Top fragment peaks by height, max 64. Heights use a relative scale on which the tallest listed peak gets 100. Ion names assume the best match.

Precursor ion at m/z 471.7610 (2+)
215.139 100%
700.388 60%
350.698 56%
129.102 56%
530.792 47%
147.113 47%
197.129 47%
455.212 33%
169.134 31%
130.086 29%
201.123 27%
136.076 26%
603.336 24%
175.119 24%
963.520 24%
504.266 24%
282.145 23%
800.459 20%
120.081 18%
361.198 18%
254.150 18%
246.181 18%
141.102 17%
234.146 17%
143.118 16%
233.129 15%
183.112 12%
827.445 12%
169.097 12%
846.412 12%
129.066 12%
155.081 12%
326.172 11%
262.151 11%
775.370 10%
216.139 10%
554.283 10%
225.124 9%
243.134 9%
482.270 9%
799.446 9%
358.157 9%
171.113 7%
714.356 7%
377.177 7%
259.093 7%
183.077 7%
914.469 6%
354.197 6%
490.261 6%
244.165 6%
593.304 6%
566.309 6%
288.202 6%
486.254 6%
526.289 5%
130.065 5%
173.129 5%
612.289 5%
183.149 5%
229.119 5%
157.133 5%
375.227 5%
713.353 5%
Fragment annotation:
y(1)+ +K 147.113
y(2)+ +V 246.181
y(3)+ +E 375.227
y(4)+ +E 504.266
y(5)+ +V 603.336
y(6)+ +P 700.388
y(6)++ 350.698
b(2)+ +EI 243.134
y(1)-H2O+ 129.102
y(1)-NH3+ 130.086
y(4)-H2O+ 486.254
b(2)-H2O+ 225.124
a(2)+ 215.139
int PVE 326.172
int PVEE 455.212
int PVEEV 554.283
Leading candidate: EIPVEEVK
Match confidence: high
Molecular formula: C42H71N9O15
Monoisotopic mass: 941.5070 Da
Intensity explained: 44%
Neutral mass: 941.507 Da

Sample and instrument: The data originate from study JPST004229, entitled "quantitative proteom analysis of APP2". Sample organism: Arabidopsis thaliana. The peptides result from digestion with trypsin. Fragmentation by HCD; spectra measured on Orbitrap Exploris 480.